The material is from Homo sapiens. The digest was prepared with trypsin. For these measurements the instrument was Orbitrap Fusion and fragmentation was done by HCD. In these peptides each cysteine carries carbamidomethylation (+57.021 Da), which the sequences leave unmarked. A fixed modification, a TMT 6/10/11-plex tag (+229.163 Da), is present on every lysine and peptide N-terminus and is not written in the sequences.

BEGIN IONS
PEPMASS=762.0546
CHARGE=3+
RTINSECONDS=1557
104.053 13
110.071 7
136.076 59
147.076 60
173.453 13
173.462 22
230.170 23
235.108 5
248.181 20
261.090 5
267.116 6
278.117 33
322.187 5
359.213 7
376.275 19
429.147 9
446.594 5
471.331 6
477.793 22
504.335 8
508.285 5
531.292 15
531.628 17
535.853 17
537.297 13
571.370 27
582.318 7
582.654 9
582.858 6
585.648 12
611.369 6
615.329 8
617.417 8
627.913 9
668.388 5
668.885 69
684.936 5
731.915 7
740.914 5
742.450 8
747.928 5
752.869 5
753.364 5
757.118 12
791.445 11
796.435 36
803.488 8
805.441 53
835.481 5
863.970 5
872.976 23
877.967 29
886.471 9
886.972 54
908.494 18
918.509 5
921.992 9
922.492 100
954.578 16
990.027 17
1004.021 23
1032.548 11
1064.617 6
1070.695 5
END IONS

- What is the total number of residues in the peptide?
  15 residues long.

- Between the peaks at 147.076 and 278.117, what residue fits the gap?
  The separation is 131.041, consistent with methionine (M) at residue mass 131.040.

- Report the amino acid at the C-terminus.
  Q (glutamine).

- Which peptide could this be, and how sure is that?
  ETHKPLGDWSYAYMQ
Posterior probability: 99%
Also possible: nothing close

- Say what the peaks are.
  104.05 immonium M; 110.07 immonium H; 136.08 immonium Y; 147.08 y1; 230.17 whole tag; 235.11 YA internal; 261.09 y2-NH3; 278.12 y2; 359.21 b1; 477.79 b4++; 582.86 b6++; 611.37 b7++; 668.89 b8++; 796.44 b10-H2O++; 805.44 b10++; 877.97 b11-H2O++; 886.97 b11++; 922.49 b12++; 954.58 b4; 1004.02 b13++
Probable second peptide in the scan: KVAAIEALNDGELQK, 3+, precursor 762.79. Ions: 376.28 y1; 504.34 y2; 617.42 y3; 803.49 y5; 918.51 y6; 1032.55 y7; 1070.70 b6